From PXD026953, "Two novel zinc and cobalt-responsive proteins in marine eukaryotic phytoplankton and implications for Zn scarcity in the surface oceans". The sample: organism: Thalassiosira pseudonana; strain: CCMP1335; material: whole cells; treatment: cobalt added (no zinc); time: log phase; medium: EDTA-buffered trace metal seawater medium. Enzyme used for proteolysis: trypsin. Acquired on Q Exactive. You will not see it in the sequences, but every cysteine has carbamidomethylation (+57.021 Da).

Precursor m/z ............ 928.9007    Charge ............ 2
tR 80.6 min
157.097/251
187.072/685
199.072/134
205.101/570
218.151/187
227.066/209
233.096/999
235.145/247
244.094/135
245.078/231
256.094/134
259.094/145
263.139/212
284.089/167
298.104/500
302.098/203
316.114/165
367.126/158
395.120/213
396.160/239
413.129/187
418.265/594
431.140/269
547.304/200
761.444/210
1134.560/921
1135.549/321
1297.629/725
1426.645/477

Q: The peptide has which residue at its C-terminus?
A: The residue is lysine (K).

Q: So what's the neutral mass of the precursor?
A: It is 1855.787 Da, since (m/z − 1.00728) × 2 gives that value.

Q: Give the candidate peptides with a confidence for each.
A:
1. EDGEEYDEETLESIAK	0.99

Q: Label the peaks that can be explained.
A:
internal GE: 187.072
y2: 218.151
b2-H2O: 227.066
b2: 245.078
internal EE: 259.094
b3-H2O: 284.089
internal GEE-H2O: 298.104
b3: 302.098
internal GEE: 316.114
b4-H2O: 413.129
y4: 418.265
b4: 431.140
y5: 547.304
y7: 761.444
y10: 1134.560
y11: 1297.629
y12: 1426.645

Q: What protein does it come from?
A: PH domain-containing protein (THAPSDRAFT_23829, B8C7C0, Thalassiosira pseudonana), residues 405 to 420.

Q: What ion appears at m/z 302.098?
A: The signal at m/z 302.098 corresponds to b3, namely the first 3 residues (EDG), charge 1+.